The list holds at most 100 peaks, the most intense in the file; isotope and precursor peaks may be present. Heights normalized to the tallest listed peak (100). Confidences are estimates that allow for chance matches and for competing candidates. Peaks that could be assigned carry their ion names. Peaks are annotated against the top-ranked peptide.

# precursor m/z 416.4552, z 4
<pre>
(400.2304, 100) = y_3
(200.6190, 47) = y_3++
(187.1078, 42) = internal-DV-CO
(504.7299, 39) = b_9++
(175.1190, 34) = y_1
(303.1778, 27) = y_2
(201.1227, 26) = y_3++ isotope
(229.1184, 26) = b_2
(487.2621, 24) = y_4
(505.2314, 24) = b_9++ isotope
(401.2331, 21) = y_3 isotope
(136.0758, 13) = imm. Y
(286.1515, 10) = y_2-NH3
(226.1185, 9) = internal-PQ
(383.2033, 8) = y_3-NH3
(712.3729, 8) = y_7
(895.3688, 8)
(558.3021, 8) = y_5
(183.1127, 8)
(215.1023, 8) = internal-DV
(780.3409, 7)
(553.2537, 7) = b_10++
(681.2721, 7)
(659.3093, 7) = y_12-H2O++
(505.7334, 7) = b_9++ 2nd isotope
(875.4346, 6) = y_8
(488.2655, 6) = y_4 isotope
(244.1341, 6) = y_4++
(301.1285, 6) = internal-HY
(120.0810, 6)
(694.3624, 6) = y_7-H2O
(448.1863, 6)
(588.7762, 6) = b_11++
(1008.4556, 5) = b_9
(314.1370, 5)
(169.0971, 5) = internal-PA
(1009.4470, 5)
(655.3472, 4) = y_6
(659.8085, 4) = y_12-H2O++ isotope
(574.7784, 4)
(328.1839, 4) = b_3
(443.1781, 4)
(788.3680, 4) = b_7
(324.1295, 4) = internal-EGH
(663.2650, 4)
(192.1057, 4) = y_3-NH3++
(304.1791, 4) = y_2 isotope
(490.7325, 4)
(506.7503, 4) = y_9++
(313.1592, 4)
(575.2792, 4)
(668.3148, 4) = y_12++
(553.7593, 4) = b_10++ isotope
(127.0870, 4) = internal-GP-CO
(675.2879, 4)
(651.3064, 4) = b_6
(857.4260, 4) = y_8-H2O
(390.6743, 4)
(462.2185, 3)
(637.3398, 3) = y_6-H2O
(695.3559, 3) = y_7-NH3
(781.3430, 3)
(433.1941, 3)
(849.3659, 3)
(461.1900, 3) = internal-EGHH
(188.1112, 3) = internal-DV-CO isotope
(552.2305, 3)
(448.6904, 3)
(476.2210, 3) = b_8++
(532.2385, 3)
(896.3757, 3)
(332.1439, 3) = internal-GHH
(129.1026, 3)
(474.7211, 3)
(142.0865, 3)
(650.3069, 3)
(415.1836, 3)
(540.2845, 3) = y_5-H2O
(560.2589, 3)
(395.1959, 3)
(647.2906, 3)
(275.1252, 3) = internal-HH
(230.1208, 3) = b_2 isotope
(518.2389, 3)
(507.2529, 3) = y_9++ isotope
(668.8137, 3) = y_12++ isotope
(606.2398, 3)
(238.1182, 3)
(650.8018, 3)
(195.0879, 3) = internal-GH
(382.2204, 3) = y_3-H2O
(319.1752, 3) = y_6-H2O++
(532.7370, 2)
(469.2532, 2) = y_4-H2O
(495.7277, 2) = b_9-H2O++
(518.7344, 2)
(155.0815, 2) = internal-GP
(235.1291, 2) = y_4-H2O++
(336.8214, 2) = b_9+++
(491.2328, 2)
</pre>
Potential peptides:
1. IDVEGHHYGPASPQR | 99%
Mods: none; Chemical formula: C72H107N23O23; Calculated mass: 1661.7910 Da; Intensity explained: 81%; Source protein: Glycerophosphocholine cholinephosphodiesterase ENPP6 (ENPP6, Q6UWR7)

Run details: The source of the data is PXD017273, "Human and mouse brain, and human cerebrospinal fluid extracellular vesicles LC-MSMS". Organisms in this study: Homo sapiens and Mus musculus. Conditions of this sample: material: cerebrospinal fluid extracellular vesicles; extract: phosphatidylserine affinity capture (MagCapture), in-gel digestion. enzyme=trypsin. Fragment spectra were generated by HCD and measured on Q Exactive HF.